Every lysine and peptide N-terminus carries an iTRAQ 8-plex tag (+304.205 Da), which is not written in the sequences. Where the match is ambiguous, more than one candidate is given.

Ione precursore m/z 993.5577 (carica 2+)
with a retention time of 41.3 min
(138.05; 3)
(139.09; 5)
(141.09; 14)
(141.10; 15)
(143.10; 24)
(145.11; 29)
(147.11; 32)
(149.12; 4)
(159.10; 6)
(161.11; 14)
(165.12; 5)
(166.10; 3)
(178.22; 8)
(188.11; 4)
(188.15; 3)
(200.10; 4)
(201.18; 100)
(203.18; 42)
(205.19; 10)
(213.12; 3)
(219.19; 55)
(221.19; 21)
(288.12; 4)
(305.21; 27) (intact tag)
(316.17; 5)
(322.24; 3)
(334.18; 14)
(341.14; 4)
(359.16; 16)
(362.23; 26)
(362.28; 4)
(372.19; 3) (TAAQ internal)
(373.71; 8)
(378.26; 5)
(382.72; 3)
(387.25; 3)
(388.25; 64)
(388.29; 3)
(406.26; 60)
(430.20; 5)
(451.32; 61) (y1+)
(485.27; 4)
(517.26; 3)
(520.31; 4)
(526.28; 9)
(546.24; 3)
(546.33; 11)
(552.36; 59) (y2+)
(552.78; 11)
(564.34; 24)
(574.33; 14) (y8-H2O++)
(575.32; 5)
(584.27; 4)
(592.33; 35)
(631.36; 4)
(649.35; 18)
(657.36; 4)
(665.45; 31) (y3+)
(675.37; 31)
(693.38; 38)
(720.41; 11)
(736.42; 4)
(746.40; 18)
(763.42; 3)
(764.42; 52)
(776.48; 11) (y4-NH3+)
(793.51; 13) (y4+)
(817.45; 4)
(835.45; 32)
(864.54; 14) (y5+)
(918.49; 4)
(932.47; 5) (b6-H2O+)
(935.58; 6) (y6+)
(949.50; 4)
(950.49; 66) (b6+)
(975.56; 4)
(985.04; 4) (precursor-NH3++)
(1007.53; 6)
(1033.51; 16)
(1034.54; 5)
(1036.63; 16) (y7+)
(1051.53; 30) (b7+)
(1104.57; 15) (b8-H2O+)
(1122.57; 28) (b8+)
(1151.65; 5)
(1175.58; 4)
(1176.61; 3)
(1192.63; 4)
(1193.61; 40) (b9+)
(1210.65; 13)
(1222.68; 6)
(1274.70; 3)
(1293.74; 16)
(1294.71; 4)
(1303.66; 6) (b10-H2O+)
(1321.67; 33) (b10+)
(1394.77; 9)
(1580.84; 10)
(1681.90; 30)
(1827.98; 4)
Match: SWTAAETAAQITK
Confidence: 0.98
Elemental formula: C74[13C]14H144N22[15N]2O27; Cleavages seen: 7 of 12; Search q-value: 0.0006; Protein match: MHC class I antigen (BoLA, G9HR65); Position in protein: 38-50

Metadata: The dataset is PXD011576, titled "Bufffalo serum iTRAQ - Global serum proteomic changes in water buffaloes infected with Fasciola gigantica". The sample under study is from Bos taurus. Sample conditions: material: serum; extract: abundant protein depletion (ProteoMiner), tryptic peptides. Digestion of the proteins employed trypsin. Acquired on LTQ Orbitrap with HCD.